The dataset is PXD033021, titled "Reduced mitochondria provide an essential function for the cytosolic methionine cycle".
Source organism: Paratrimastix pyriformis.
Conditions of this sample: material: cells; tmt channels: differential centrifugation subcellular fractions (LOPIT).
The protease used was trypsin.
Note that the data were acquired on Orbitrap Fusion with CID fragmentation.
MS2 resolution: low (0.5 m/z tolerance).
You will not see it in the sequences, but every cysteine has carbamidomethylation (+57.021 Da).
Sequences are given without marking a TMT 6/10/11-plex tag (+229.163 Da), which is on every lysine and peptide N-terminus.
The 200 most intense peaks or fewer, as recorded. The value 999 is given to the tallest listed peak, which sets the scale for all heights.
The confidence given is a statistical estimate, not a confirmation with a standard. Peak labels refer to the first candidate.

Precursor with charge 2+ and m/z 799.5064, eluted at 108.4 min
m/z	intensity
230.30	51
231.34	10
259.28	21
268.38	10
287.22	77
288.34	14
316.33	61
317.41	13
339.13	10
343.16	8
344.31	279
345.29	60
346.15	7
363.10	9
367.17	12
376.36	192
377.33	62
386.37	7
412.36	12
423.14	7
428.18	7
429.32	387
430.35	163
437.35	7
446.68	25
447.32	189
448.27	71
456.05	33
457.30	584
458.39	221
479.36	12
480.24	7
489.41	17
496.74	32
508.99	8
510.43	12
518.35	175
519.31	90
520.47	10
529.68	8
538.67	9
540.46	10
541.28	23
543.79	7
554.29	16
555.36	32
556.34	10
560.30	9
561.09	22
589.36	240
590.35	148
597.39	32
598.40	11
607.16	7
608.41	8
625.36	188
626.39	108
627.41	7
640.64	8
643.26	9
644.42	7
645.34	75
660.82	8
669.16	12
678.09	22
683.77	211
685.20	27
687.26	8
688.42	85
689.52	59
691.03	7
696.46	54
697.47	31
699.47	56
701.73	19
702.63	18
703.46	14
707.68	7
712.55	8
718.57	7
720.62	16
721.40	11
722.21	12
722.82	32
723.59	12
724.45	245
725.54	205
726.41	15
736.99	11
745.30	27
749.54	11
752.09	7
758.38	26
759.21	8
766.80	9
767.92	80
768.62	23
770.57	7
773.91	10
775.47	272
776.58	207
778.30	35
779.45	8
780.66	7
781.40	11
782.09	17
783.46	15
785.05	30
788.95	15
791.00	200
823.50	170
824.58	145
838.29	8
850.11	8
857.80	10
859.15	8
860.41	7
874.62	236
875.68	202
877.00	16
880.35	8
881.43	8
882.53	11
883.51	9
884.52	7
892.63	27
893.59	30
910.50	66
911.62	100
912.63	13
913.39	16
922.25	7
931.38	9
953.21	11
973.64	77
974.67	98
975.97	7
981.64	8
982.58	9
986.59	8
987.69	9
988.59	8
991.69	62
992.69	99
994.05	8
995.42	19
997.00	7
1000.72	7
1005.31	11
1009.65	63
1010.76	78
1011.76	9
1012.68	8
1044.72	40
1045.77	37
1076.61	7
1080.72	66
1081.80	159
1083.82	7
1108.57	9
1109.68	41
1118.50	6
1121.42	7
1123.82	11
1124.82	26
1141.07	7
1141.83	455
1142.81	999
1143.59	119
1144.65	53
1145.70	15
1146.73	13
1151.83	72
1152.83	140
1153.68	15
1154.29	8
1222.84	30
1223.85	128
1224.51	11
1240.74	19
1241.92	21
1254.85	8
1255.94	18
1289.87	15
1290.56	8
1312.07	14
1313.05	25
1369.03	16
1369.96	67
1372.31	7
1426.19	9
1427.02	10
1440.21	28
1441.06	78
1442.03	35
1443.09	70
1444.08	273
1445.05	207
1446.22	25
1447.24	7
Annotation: 376.36 -> y1 +K, 447.32 -> y2 +A, 518.35 -> y3 +A, 589.36 -> y4 +A, 688.42 -> y5 +V, 775.47 -> y6 +S, 874.62 -> y7 +V, 973.64 -> y8 +V, 1044.72 -> y9 +A, 1141.83 -> y10 +P, 287.22 -> b1 +G, 344.31 -> b2 +G, 457.30 -> b3 +L, 625.36 -> b5 +PA, 724.45 -> b6 +V, 823.50 -> b7 +V, 910.50 -> b8 +S, 1009.65 -> b9 +V, 1080.72 -> b10 +A, 1151.83 -> b11 +A, 1222.84 -> b12 +A, 758.38 -> y6-NH3, 892.63 -> b8-H2O, 991.69 -> b9-H2O, 259.28 -> a1, 316.33 -> a2, 429.32 -> a3, 597.39 -> a5, 696.46 -> a6, 377.33 -> y1 isotope, 448.27 -> y2 isotope, 458.39 -> b3 isotope, 759.21 -> y6-NH3 isotope
Match: GGLPAVVSVAAAK (prob. 99%)
Modified residues: only the fixed ones | Theoretical neutral mass: 1596.9969 Da | Precursor mass error: +0.9 ppm | Matched intensity: 42% | Bond coverage: 12 of 12 | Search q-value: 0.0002 | Protein: Narbonolide/10-deoxymethynolide synthase PikA1 (PAPYR_8948, A0ABQ8U9J5) | Protein's organism: Paratrimastix pyriformis | Stretches of unproven order: none